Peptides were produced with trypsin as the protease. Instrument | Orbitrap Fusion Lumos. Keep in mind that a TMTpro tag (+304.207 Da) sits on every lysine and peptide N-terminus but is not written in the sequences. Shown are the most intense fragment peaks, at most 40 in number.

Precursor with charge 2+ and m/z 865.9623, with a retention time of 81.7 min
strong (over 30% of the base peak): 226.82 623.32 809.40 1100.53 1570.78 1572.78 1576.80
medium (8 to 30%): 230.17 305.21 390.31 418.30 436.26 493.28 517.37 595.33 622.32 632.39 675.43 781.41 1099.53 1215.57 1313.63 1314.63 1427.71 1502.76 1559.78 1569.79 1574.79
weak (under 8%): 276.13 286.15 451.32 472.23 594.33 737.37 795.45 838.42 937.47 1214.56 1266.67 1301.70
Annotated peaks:
y8: 1099.53
y9 +D: 1214.56
y10 +V: 1313.63
b1 +L: 418.30
b2 +V: 517.37
b3 +D: 632.39
b4 +Y: 795.45
y2-NH3: 286.15
y3-NH3: 472.23
a1: 390.31
cleaved tag: 305.21
Peptide call: LVDYATFQWQR
Estimated confidence: fairly high
Modifications: only the fixed ones | Formula: C75[13C]7H120N18[15N]2O21 | Calculated monoisotopic mass: 1729.9112 Da | Precursor error: -0.7 ppm | Explained intensity: 17% | Bonds covered: 4 of 10 | Measured neutral mass: 1729.910 Da | Order taken from the database: A5-R11